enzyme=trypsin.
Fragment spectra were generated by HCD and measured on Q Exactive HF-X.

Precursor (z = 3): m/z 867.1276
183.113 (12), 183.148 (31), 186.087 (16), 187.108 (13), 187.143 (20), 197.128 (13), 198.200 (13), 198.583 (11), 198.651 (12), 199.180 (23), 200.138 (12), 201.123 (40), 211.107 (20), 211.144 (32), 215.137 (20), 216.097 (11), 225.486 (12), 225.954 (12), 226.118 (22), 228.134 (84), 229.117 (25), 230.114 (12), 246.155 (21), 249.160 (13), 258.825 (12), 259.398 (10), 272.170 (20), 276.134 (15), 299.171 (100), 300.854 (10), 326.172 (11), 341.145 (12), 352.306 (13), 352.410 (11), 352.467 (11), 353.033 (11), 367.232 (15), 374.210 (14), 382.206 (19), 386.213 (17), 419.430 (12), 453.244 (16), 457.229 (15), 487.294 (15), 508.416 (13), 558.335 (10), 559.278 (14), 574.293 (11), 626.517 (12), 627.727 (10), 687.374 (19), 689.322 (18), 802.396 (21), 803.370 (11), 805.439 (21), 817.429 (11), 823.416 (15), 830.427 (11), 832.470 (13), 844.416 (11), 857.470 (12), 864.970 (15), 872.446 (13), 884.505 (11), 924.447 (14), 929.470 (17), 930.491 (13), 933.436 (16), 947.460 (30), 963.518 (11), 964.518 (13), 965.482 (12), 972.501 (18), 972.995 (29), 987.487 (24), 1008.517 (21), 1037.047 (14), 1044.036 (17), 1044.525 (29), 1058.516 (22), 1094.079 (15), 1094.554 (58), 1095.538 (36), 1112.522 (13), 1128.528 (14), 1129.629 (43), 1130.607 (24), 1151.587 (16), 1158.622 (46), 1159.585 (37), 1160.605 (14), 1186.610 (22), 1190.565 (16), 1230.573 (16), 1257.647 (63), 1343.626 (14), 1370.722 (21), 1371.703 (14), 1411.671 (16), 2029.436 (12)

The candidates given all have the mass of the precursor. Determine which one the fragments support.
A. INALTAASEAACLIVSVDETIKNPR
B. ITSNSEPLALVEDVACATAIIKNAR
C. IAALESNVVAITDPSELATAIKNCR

A
b and y ions matched to peaks: 13 for A, 2 for B and 1 for C.

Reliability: 99%
Ions assigned: y2 272.170, y3 386.213, y7 857.470, y8 972.501, y10 1158.622, y11 1257.647, y16 2+ 864.970, y17 2+ 929.470, y18 2+ 972.995, y19 2+ 1008.517, y20 2+ 1044.036, y21 2+ 1094.554, y23 2+ 1186.610, b2 228.134, b3 299.171, b2-NH3 211.107, a2 200.138